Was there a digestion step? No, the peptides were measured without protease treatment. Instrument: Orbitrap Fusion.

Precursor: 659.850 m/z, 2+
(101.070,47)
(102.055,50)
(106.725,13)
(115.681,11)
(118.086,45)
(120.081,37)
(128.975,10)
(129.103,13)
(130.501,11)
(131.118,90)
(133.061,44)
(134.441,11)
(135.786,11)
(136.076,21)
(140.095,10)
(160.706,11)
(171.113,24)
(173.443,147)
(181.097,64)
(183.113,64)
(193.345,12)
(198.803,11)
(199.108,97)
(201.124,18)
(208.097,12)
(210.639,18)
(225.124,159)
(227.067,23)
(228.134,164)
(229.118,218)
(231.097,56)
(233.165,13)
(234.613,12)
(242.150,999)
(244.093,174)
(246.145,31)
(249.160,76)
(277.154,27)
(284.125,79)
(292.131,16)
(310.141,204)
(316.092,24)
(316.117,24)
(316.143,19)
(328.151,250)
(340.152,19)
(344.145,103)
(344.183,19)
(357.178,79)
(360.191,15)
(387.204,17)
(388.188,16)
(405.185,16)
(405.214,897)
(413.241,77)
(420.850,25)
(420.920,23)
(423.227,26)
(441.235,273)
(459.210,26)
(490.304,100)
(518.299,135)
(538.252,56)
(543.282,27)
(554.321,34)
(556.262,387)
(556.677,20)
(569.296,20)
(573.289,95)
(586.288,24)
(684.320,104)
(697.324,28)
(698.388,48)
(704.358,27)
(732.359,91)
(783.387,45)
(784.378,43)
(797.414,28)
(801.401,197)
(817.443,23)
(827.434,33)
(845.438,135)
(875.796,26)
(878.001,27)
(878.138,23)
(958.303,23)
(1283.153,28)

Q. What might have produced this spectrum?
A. IQYIPTELDQV (99%)

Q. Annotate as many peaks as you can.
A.
| m/z | ion |
|---|---|
| 101.070 | Q immonium |
| 102.055 | E immonium |
| 118.086 | y1 |
| 136.076 | Y immonium |
| 171.113 | internal PT-CO |
| 181.097 | internal PT-H2O |
| 199.108 | internal PT |
| 225.124 | b2-NH3 |
| 228.134 | y2-H2O |
| 229.118 | y2-NH3 |
| 231.097 | internal TE |
| 242.150 | b2 |
| 244.093 | internal DQ |
| 246.145 | y2 |
| 249.160 | internal YI-CO |
| 277.154 | internal YI |
| 292.131 | internal QY |
| 310.141 | internal PTE-H2O |
| 328.151 | internal PTE |
| 344.145 | y3-NH3 |
| 344.183 | internal TEL |
| 357.178 | internal LDQ |
| 387.204 | b3-H2O |
| 388.188 | b3-NH3 |
| 405.214 | b3 |
| 441.235 | internal IPTE |
| 459.210 | internal TELD |
| 490.304 | a4 |
| 518.299 | b4 |
| 556.262 | internal PTELD |
| 684.320 | internal PTELDQ |
| 698.388 | b6-H2O |
| 783.387 | y7-H2O |
| 784.378 | y7-NH3 |
| 801.401 | y7 |
| 817.443 | a7 |
| 827.434 | b7-H2O |
| 845.438 | b7 |

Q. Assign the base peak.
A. The ion b2 gives the peak at m/z 242.150; it corresponds to the first 2 residues (IQ), charge 1+.

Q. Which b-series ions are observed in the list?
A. b2, b3, b4 and b7.

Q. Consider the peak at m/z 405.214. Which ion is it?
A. Identity of m/z 405.214: b3 - the first 3 residues (IQY), charge 1+.

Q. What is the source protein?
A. Eukaryotic translation initiation factor 3 subunit M (EIF3M, Q7L2H7), residues 137 to 147.